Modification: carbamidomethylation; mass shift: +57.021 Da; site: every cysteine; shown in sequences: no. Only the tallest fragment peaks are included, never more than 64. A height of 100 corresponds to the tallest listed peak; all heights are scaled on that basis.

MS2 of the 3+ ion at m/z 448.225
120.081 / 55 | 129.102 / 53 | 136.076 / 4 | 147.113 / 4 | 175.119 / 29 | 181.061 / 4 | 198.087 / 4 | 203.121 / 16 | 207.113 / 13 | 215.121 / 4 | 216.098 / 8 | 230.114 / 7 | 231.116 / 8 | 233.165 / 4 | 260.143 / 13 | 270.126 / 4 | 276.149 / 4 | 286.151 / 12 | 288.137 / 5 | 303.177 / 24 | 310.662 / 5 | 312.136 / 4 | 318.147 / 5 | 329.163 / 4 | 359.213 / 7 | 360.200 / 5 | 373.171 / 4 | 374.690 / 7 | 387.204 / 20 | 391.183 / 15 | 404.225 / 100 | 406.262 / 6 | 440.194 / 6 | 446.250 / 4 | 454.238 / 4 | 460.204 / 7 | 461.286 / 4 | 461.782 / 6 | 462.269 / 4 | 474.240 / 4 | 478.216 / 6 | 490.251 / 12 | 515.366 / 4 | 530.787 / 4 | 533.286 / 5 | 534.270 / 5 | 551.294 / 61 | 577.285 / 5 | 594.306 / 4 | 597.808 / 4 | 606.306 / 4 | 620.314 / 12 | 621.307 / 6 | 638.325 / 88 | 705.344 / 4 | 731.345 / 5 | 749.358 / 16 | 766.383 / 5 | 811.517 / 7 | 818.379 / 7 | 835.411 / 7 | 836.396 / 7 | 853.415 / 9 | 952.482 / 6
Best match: MKMVSQSFTQR (confidence 99%)
Mods: none; Bond coverage: 9 of 10; Order not shown by the fragments: M1-K2
Peak identities:
175.119 y1
303.177 y2
404.225 y3
551.294 y4
276.149 y4²⁺
638.325 y5
766.383 y6
853.415 y7
952.482 y8
260.143 b2
391.183 b3
490.251 b4
577.285 b5
705.344 b6
286.151 y2-NH3
533.286 y4-H2O
534.270 y4-NH3
620.314 y5-H2O
310.662 y5-H2O²⁺
749.358 y6-NH3
374.690 y6-H2O²⁺
835.411 y7-H2O
836.396 y7-NH3
373.171 b3-H2O
198.087 internal-SQ-H2O
203.121 internal-MV-CO
216.098 internal-SQ
230.114 internal-TQ
231.116 internal-MV
318.147 internal-MVS
359.213 internal-KMV
120.081 Imm-F

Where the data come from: Experimental condition: run type: standard. Dissociation method: HCD. Origin: chemical peptide synthesis.